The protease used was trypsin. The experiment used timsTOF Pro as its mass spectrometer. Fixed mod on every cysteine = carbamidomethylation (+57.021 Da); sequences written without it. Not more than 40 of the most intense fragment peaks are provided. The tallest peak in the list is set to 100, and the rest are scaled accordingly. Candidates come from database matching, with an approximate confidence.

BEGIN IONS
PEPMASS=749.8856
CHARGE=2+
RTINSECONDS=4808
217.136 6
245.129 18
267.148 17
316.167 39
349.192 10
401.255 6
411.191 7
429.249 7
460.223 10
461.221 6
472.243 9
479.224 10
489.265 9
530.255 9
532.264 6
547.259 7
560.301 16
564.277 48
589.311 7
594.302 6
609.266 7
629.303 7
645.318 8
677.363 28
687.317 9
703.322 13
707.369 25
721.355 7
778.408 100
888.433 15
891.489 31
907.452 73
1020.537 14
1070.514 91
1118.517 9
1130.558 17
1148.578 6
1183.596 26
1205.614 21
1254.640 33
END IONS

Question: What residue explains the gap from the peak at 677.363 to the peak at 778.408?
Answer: The spacing of 101.045 matches threonine (T), whose residue mass is 101.048.

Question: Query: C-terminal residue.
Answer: It is lysine (K).

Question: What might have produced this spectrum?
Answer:
* LMALYETISQAMK (secure)

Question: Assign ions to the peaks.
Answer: y3 +AMK (349.192), y5 +SQ (564.277), y6 +I (677.363), y7 +T (778.408), y8 +E (907.452), y9 +Y (1070.514), y10 +L (1183.596), y11 +A (1254.640), b2 +LM (245.129), b3 +A (316.167), b4 +L (429.249), b6 +YE (721.355), y4-NH3 (460.223), y5-NH3 (547.259), a2 (217.136), a4 (401.255)
Another precursor seems to contribute: FFGQEIAFANIDK/2 at m/z 750.38, with y4 (489.265), y5 (560.301), b5 (609.266), y6 (707.369), y8 (891.489), y9 (1020.537), y11 (1205.614)